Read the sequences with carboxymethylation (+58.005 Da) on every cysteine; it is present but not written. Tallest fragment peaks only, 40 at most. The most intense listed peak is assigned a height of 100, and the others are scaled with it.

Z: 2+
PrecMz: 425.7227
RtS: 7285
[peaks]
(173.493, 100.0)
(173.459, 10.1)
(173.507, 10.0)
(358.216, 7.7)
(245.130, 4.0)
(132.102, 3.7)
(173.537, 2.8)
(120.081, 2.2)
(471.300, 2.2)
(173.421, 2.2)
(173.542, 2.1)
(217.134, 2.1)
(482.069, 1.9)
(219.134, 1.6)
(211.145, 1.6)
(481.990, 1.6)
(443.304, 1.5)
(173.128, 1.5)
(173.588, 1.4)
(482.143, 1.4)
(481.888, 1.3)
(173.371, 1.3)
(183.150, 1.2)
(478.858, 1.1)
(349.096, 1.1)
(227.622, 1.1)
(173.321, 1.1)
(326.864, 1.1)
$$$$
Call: LPFICSI [90%]
PTMs: only the fixed ones
Chemical formula: C40H63N7O11S
Calculated mass: 849.4306 Da
Bond coverage: 5 of 6
Neutral mass: 849.431 Da
Matched peaks:
y1 132.10
y2 219.13
b2 211.15
b3 358.22
b4 471.30
a2 183.15
a4 443.30
imm(F) 120.08

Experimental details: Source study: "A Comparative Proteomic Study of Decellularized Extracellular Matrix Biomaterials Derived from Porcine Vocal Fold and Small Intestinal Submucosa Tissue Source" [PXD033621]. Source organism: Sus scrofa. Conditions of this sample: material: small intestinal submucosa; treatment: decellularized (commercial). The sample was digested using trypsin. MS/MS acquired on Orbitrap Fusion.